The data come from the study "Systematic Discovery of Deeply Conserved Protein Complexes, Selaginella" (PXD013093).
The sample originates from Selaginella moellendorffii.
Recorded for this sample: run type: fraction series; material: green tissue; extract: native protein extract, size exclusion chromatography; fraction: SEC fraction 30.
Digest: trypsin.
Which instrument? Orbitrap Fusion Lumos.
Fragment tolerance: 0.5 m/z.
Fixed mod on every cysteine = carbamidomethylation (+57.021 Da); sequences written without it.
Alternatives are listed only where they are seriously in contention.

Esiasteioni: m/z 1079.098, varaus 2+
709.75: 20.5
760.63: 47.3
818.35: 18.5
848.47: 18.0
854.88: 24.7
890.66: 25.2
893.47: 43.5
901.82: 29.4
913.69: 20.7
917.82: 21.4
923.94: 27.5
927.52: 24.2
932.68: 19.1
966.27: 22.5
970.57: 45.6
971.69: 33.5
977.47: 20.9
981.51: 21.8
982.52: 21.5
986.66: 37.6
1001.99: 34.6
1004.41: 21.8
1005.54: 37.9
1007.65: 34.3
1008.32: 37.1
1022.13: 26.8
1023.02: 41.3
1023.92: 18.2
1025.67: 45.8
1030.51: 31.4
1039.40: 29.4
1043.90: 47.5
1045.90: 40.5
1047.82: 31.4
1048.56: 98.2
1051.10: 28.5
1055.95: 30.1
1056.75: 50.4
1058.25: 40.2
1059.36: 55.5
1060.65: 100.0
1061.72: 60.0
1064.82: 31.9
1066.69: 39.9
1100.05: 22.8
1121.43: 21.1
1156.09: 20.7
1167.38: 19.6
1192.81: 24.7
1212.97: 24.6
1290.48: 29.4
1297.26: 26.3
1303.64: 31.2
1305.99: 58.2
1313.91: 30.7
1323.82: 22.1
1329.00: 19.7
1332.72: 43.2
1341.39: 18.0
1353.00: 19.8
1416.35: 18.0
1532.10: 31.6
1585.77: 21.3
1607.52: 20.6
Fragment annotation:
- 970.57: y9
- 893.47: b8
- 1030.51: b9 +H
- 1585.77: b14
- 971.69: y9+i
Leading candidate: PAYYIGLDHRAQTVILGIR with an M+1 precursor
Conf.: 0.50
Other candidates: LGAN(deam)GEISTTLLLLGIWEQK (confidence 0.05)
Neutral mass: 2156.181 Da (M+1 peak)